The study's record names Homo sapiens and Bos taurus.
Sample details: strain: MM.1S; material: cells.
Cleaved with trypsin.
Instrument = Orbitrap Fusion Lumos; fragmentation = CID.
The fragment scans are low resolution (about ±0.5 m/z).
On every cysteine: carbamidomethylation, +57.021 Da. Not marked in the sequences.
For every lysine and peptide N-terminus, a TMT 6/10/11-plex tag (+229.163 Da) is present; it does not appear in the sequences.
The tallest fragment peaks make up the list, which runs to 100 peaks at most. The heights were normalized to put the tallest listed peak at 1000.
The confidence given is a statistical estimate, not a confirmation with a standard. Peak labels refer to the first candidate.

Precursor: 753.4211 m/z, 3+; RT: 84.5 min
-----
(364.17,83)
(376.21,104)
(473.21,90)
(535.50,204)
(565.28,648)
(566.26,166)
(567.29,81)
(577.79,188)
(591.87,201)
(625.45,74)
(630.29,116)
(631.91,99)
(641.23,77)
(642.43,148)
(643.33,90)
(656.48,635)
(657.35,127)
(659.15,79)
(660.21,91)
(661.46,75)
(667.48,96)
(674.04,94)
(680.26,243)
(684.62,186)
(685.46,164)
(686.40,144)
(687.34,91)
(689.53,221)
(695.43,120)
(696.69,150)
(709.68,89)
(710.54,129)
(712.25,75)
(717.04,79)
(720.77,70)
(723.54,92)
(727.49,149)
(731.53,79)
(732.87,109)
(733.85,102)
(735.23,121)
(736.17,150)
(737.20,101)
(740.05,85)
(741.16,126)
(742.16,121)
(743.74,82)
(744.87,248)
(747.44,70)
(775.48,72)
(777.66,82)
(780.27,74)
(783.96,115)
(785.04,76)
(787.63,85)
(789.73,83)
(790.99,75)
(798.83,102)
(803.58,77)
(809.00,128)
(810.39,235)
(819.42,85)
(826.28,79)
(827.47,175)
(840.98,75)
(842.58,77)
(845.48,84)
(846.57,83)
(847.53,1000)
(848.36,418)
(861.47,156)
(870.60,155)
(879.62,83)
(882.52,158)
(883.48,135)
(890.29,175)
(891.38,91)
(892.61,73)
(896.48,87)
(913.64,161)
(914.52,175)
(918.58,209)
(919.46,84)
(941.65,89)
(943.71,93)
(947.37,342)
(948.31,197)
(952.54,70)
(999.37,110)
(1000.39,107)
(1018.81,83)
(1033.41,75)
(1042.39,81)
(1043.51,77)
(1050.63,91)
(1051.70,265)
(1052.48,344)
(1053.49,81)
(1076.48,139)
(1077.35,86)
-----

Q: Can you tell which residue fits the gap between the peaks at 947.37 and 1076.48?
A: The gap is 129.11, which matches glutamate (E), residue mass 129.04.

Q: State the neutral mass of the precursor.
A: Result 2257.241 Da; calc: (m/z − 1.00728) × 3.

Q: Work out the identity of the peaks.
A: 565.28 [y5] | 566.26 [y5 isotope] | 656.48 [b9++] | 680.26 [y6] | 717.04 [y13++] | 727.49 [b4] | 747.44 [parent-H2O+++] | 826.28 [b5] | 847.53 [b13++] | 890.29 [y8] | 891.38 [y8 isotope] | 918.58 [b15++] | 947.37 [y9] | 948.31 [y9 isotope] | 1052.48 [b7-NH3] | 1053.49 [b7-NH3 isotope] | 1076.48 [y10] | 1077.35 [y10 isotope]

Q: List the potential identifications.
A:
  LIRDVWGIEGPIDAAFTR (prob. 0.99)